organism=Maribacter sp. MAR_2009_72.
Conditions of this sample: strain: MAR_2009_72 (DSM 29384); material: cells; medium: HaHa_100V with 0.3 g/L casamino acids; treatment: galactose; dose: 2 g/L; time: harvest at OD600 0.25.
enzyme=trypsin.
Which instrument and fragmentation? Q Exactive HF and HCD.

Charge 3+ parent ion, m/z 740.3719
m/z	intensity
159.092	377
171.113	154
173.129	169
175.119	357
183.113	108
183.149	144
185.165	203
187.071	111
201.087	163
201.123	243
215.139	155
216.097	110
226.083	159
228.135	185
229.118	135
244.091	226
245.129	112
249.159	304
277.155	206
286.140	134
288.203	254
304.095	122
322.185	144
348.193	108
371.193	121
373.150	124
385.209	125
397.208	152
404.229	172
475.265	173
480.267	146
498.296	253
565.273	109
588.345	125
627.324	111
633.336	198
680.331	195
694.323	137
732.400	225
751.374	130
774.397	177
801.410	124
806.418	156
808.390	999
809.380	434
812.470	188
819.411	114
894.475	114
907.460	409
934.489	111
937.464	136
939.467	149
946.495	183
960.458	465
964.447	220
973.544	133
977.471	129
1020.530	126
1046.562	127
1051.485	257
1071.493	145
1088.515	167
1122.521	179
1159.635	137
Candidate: YSTYITVQNELVGAYNDLR [0.90]
Mods: none
Chemical formula: C99H151N25O33
Calculated monoisotopic mass: 2218.0906 Da
Precursor error: +1.5 ppm
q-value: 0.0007
Observed mass: 2218.094 Da
Fragment ions:
175.119	y1
228.135	internal VGA
288.203	y2
680.331	y5
751.374	y6
808.390	y7
907.460	y8
934.489	y16²⁺
1020.530	y9
Another precursor seems to contribute: MVDLNAFTVESAMSMIAGTAR/3 at m/z 739.02, with y5 475.265, y6 588.345, y8 806.418, y9 937.464